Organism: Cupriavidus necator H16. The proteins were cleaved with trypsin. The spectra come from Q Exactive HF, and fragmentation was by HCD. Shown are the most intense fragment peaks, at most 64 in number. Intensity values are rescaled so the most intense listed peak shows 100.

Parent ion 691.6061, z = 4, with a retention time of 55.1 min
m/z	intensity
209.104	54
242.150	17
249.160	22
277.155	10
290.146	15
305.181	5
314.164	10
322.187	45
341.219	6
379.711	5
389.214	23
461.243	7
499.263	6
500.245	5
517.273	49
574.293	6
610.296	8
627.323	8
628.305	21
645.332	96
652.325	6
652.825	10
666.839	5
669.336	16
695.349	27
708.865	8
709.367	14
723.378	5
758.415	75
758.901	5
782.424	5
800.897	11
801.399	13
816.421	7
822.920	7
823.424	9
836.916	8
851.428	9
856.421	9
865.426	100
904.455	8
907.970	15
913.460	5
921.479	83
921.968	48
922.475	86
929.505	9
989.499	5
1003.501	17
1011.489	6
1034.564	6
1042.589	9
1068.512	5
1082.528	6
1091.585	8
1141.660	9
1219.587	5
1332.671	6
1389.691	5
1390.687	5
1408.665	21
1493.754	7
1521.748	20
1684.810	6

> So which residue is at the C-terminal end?
Arginine, R.

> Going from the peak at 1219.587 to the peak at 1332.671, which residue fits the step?
Observed difference: 113.084. Matching residue: leucine or isoleucine (L/I). Residue mass: 113.084.

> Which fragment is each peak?
- b2, 209.10
- int(YL-CO), 249.16
- int(YL), 277.16
- y2, 290.15
- y5-H2O 2+, 314.16
- b3, 322.19
- y6 2+, 379.71
- y3, 389.21
- y7 2+, 461.24
- y4-H2O, 499.26
- y4-NH3, 500.25
- y4, 517.27
- b11 2+, 610.30
- y5-H2O, 627.32
- y5-NH3, 628.31
- y5, 645.33
- b12 2+, 666.84
- b6, 669.34
- b13 2+, 695.35
- y6, 758.42
- b7, 782.42
- b15 2+, 836.92
- b16-H2O 2+, 856.42
- b16 2+, 865.43
- y7-NH3, 904.46
- b17-NH3 2+, 913.46
- y7, 921.48
- b17 2+, 921.97
- b17 2+ isotope, 922.48
- b18 2+, 1003.50
- y8, 1034.56
- b10, 1082.53
- y9, 1091.59
- b11, 1219.59
- b12, 1332.67
- b13, 1389.69
- b13 isotope, 1390.69

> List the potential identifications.
HALPSYLNADHLGPWGIYLQQVDR (99%)
Further peaks fit a co-eluting peptide: LQVLLELGVEGGR [z=2] - b2 242.15, b3 341.22, y6 574.29, y8 816.42, y9 929.51, y10 1042.59, y11 1141.66